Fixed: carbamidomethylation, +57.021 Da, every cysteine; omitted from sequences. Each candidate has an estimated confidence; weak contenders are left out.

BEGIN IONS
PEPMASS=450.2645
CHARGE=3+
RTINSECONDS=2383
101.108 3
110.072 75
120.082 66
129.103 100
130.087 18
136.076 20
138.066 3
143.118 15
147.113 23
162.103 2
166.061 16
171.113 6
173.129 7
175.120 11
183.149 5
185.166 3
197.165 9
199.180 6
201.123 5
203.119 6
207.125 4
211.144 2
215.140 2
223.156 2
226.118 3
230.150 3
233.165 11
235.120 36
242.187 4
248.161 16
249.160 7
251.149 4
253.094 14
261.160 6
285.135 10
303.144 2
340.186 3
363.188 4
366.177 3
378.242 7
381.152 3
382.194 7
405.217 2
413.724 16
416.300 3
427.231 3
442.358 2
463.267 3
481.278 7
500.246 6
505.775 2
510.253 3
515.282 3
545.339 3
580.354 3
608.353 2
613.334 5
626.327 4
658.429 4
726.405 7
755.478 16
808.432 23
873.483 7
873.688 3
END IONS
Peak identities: y1 +K (147.113), y2 +T (248.161), y3 +D (363.188), y4 +H (500.246), y5 +L (613.334), y7 +FL (873.483), y8²⁺ +H (505.775), b2 +KI (242.187), y1-H2O (129.103), y1-NH3 (130.087), y2-H2O (230.150), a1 (101.108), int. LHD (366.177), int. PHFLL (608.353), H immonium (110.072), F immonium (120.082)
Top hit: KIPHFLLHDTK
Confidence: confident, 99%
Formula: C64H101N17O15
Monoisotopic mass: 1347.7663 Da
Explained intensity: 50%
Protein match: NAD nucleotidase (nadN, A0AAE6ISJ6)
Observed mass: 1347.772 Da
Residues the ladder does not order: K1-I2, F5-L6

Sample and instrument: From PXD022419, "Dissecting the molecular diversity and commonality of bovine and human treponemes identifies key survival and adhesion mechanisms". Conditions of this sample: material: cell pellet. Cleaved with trypsin. The peptides were measured on Q Exactive.